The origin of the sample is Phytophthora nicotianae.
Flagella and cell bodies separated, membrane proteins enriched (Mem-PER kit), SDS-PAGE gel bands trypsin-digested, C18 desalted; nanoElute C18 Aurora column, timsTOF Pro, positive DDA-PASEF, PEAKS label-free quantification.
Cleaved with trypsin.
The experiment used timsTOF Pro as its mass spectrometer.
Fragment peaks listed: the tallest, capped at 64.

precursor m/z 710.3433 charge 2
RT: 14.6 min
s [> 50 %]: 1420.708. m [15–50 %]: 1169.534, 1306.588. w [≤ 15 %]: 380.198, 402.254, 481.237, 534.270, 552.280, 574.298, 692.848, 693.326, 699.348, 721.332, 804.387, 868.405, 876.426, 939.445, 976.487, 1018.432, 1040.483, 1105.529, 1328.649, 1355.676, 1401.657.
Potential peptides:
* LHETAFM(ox)GN(deam)GLGR: 98%
Mods: oxidation on M7 and deamidation on N9; Elemental formula: C60H94N18O20S; Monoisotopic mass: 1418.6612 Da; Mass error: +7.6 ppm; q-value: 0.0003; Measured neutral mass: 1418.672 Da; Order taken from the database: G8-N9, G10-R13
Ions assigned:
380.198 → b_3
481.237 → b_4
534.270 → b_5-H2O
552.280 → b_5
574.298 → y_6
699.348 → b_6
721.332 → y_7
868.405 → y_8
939.445 → y_9
976.487 → y_10-CH4SO
1018.432 → b_9
1040.483 → y_10
1105.529 → y_11-CH4SO
1169.534 → y_11
1306.588 → y_12